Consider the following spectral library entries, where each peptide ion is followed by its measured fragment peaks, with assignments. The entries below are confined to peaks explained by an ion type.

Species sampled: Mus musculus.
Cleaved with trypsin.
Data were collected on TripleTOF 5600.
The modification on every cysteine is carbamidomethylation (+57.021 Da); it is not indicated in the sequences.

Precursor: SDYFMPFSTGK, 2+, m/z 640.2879
136.073 222 imm. Y
392.211 166 y4
393.175 330 int FSTG
539.275 167 y5
636.337 999 y6
644.242 219 b5
914.442 440 y8
1077.487 166 y9
Match confidence: confident

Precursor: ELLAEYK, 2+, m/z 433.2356
136.076 34 imm. Y
147.110 45 y1
215.140 245 a2
225.124 78 b2-H2O
243.131 123 b2
310.175 389 y2
312.177 112 y5^2+
338.210 268 b3-H2O
409.241 189 b4-H2O
421.206 212 y3-H2O
424.236 100 parent-H2O^2+
439.217 223 y3
492.251 56 y4-H2O
510.257 999 y4
538.295 70 b5-H2O
623.336 457 y5
736.426 56 y6
Match confidence: confident

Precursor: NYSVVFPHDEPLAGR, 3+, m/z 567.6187
120.080 306 imm. F
136.073 306 imm. Y
250.121 917 a2
286.177 383 int SVV
447.726 759 y8^2+
496.258 611 y9^2+
513.309 607 y5
521.248 253 b9-H2O^2+
569.794 541 y10^2+
642.349 615 y6
757.375 464 y7
894.444 407 y8
991.482 843 y9
1423.757 999 y13
Match confidence: confident